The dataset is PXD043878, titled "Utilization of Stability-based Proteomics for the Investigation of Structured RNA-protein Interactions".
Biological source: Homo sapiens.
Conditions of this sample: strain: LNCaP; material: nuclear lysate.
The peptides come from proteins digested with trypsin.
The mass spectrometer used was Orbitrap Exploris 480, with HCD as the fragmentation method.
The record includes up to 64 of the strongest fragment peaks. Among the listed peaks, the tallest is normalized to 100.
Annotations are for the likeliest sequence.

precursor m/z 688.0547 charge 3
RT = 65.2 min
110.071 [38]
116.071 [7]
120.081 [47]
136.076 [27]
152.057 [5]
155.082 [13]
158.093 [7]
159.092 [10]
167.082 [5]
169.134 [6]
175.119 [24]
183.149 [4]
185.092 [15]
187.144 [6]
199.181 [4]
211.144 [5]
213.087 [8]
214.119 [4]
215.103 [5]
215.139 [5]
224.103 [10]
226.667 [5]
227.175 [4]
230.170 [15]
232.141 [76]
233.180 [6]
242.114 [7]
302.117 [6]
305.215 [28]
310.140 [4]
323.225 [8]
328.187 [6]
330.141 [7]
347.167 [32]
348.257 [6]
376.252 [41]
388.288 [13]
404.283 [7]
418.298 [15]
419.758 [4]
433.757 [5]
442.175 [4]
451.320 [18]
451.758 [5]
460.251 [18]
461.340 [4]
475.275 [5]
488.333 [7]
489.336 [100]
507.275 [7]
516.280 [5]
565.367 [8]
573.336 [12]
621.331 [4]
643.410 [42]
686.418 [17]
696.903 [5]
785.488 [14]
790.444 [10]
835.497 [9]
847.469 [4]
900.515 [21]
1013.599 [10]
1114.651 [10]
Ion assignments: {"y1 +R": 175.119, "y2 +G": 232.141, "y3 +N[Deamidated]": 347.167, "y4 +I": 460.251, "y5 +L": 573.336, "y6 +I": 686.418, "y7 +V": 785.488, "y8 +D": 900.515, "y9 +I": 1013.599, "y10 +T": 1114.651, "b1 +[TMTpro]-A": 376.252, "b2 +L": 489.336, "b4 +PG": 643.410, "b5 +M[Oxidation]": 790.444, "b6 +G": 847.469, "y1-NH3": 158.093, "y3-NH3": 330.141, "a1": 348.257, "a2": 461.340, "int(PG)": 155.082, "int(LP-CO)": 183.149, "int(TI-CO)": 187.144, "int(IL-CO)": 199.181, "int(LP)": 211.144, "int(DV)": 215.103, "int(TI)": 215.139, "int(IL)": 227.175, "int(PGM[Oxidation])": 302.117, "int(IDV)": 328.187, "whole tag": 305.215}
Ranked matches: {"[TMTpro]-ALPGM[Oxidation]GTTIDVILIN[Deamidated]GR": "99%"}
Modified residues: a TMTpro tag on the N-terminus, oxidation on M5 and deamidation on N15
Explained intensity: 61%
Neutral mass: 2061.142 Da
Order not fixed by the main ion series: P3-G4